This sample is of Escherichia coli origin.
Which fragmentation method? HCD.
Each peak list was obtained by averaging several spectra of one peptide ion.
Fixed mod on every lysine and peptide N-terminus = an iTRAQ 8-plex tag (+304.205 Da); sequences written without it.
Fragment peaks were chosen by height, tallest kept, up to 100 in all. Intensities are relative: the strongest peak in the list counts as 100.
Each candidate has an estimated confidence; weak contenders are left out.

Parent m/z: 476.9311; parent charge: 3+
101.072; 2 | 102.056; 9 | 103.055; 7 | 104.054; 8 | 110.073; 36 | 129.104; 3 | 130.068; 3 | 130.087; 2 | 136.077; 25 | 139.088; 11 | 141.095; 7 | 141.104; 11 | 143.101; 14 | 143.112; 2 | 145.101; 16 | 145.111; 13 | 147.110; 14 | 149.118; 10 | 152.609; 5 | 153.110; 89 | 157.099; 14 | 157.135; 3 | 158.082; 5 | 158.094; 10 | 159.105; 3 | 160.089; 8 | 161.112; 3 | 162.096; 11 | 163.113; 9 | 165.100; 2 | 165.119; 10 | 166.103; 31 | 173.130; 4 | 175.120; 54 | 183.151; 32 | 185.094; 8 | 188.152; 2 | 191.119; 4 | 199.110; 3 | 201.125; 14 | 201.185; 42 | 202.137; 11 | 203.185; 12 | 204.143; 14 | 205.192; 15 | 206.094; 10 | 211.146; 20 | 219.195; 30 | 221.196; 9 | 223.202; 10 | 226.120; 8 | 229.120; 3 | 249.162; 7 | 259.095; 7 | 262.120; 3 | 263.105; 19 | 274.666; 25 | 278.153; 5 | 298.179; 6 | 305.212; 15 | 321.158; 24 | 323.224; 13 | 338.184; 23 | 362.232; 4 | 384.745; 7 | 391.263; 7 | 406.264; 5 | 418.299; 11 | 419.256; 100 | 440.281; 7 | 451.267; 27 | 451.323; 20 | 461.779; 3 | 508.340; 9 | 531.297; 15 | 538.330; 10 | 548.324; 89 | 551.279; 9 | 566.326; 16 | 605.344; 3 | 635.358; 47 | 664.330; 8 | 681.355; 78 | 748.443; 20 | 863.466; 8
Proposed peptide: NFDLSPLYR
Confidence in the match: firm
Modifications: only the fixed ones | Bond coverage: 8 of 8 | Protein match: Small heat shock protein IbpA (ibpA, P0C054) | Residues: 3-11 | Organism: Escherichia coli
What each peak is:
| m/z | ion |
|---|---|
| 136.077 | Imm-Y |
| 157.099 | internal-SP-CO |
| 158.094 | y1-NH3 |
| 173.130 | internal-LS-CO |
| 175.120 | y1 |
| 183.151 | internal-PL-CO |
| 185.094 | internal-SP |
| 201.125 | internal-LS |
| 211.146 | internal-PL |
| 229.120 | internal-DL |
| 263.105 | internal-FD |
| 274.666 | y4 2+ |
| 298.179 | internal-LSP |
| 305.212 | cleaved tag |
| 321.158 | y2-NH3 |
| 338.184 | y2 |
| 391.263 | a1 |
| 419.256 | b1 |
| 451.267 | y3 |
| 531.297 | y4-NH3 |
| 538.330 | a2 |
| 548.324 | y4 |
| 566.326 | b2 |
| 635.358 | y5 |
| 664.330 | b3-NH3 |
| 681.355 | b3 |
| 748.443 | y6 |
| 863.466 | y7 |